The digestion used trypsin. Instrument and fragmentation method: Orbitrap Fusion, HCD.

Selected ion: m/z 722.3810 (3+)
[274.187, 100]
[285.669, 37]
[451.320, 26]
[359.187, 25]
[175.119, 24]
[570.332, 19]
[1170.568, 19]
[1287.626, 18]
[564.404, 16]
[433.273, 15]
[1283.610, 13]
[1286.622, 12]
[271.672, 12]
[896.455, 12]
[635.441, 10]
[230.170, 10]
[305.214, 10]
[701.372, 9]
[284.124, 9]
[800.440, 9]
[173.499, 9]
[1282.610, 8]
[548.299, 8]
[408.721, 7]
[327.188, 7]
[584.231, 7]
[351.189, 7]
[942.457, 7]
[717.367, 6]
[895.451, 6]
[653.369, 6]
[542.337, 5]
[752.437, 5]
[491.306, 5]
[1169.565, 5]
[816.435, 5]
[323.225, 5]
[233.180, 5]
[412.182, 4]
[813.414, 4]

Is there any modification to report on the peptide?
Yes, the peptide bears a TMTpro tag on the N-terminus, oxidation on M4 and a TMTpro tag on K15.

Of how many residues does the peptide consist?
Length: 15 residues.

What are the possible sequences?
1. [TMTpro]-AGHM[Oxidation]VPADQGDMALK[TMTpro] [90%]
2. [TMTpro]-AGHMVPADQGDM[Oxidation]ALK[TMTpro] [5%]

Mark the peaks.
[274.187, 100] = ?
[285.669, 37] = b3++
[451.320, 26] = y1
[359.187, 25] = b4++
[175.119, 24] = ?
[570.332, 19] = b3
[1170.568, 19] = ?
[1287.626, 18] = ?
[564.404, 16] = y2
[433.273, 15] = b2
[1283.610, 13] = ?
[1286.622, 12] = ?
[271.672, 12] = ?
[896.455, 12] = ?
[635.441, 10] = y3
[230.170, 10] = ?
[305.214, 10] = whole tag
[701.372, 9] = ?
[284.124, 9] = int PAD
[800.440, 9] = ?
[173.499, 9] = ?
[1282.610, 8] = ?
[548.299, 8] = ?
[408.721, 7] = b5++
[327.188, 7] = ?
[584.231, 7] = int PADQGD
[351.189, 7] = ?
[942.457, 7] = ?
[717.367, 6] = b4
[895.451, 6] = y14++
[653.369, 6] = b4-CH4SO
[542.337, 5] = a3
[752.437, 5] = b5-CH4SO
[491.306, 5] = ?
[1169.565, 5] = ?
[816.435, 5] = b5
[323.225, 5] = ?
[233.180, 5] = ?
[412.182, 4] = int PADQ
[813.414, 4] = ?

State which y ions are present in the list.
y1, y2, y3 and y14.

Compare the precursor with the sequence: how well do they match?
By calculation the m/z is 722.3828, which means an error of -2.5 ppm.

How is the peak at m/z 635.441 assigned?
The peak at m/z 635.441 comes from y3, that is, the last 3 residues (ALK), charge 1+.